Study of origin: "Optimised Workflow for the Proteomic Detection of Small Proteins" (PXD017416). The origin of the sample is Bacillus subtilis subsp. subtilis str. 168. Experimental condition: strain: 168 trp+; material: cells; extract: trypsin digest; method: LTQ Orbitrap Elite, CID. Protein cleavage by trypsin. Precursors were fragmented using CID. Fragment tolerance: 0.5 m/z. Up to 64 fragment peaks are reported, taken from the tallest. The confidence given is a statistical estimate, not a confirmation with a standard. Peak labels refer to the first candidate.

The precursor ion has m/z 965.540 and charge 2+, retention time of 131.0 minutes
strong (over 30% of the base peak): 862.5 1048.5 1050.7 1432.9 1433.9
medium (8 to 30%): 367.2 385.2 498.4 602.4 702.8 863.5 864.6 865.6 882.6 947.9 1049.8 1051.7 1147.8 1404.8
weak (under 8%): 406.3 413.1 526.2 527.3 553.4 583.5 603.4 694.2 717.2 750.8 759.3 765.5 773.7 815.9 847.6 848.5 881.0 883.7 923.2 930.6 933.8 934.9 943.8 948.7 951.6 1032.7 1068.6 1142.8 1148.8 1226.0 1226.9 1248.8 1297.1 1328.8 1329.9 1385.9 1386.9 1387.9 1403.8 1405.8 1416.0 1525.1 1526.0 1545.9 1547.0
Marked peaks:
b3-H2O: 367.2
b3: 385.2
y3: 406.3
b4: 498.4
y5: 602.4
y5 13C: 603.4
y7: 862.5
y7 13C: 863.5
b8: 882.6
b8 13C: 883.7
b9-H2O: 951.6
y9: 1048.5
b10-H2O: 1050.7
b10-H2O 13C: 1051.7
b10: 1068.6
y10 or b11-H2O: 1147.8
y11: 1248.8
b12: 1328.8
b12 13C: 1329.9
y13: 1432.9
y13 13C: 1433.9
y14: 1545.9
y14 13C: 1547.0
Candidates, best first:
* (cam)-LTLLPSTVSVPYPVC(cam)VK 0.75